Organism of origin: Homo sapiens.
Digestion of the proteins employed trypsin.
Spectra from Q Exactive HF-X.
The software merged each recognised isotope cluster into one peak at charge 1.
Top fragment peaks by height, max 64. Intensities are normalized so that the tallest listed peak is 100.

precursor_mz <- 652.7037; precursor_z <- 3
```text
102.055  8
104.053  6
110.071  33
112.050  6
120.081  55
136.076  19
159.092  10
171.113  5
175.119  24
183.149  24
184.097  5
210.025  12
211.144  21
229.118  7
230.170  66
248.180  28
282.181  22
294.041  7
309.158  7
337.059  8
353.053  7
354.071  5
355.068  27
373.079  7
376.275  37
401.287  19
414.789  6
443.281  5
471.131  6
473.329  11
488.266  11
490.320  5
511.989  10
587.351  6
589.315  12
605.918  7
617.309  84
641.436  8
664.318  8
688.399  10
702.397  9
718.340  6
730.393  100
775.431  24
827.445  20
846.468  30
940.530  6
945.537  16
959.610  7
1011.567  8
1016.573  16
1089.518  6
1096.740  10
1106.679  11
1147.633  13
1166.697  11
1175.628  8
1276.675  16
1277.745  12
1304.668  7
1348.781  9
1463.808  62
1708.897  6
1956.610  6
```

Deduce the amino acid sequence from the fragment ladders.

The precursor is at m/z 652.7037, its charge is 3+, and its neutral mass is 1955.089 Da.

The y-ion series, read from the C-terminus, with a start of 19.018 (water plus a proton):
y1 175.119: +156.101 = R
y3 401.287: +226.168 = a mass that would fit L/I + L/I
y ion 587.351: +186.064 = maybe W, or A + D, or E + G; order not shown
y ion 688.399: +101.048 = T
y ion 775.431: +87.032 = S
y ion 846.468: +71.037 = A
y ion 945.537: +99.069 = V
y ion 1016.573: +71.036 = A
Between the last y ion and the whole peptide (MH+): 939.52 = residues not identified by this step

Here is the b series, read from the N-terminus and starting from a proton (1.007):
b ion 488.266: +487.259 = a mass that would fit E + E, after taking off the terminal +229.16
b ion 617.309: +129.043 = E
b ion 730.393: +113.084 = L/I
b ion 827.445: +97.052 = P
b ion 940.530: +113.085 = L/I
b ion 1011.567: +71.037 = A

From these steps alone: <gap 487.259>ELPLAVAST<gap 186.064><gap 226.168>R. Any L could be I.

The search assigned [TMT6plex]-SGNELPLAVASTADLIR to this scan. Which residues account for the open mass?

487.259 Da is [TMT6plex]-SGN, whose residues add up to 487.259.
186.064 Da is AD, whose residues add up to 186.064.
226.168 Da is LI, whose residues add up to 226.168.
Total: 1955.089 Da calculated, 1955.089 Da from the precursor.

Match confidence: high, 99%
Ions assigned:
imm. E: 102.055
y1: 175.119
intact tag: 230.170
internal-PLA: 282.181
y3: 401.287
b3: 488.266
y5: 587.351
a4: 589.315
b4: 617.309
y6: 688.399
a5: 702.397
b5: 730.393
y7: 775.431
b6: 827.445
y8: 846.468
b7: 940.530
y9: 945.537
b8: 1011.567
y10: 1016.573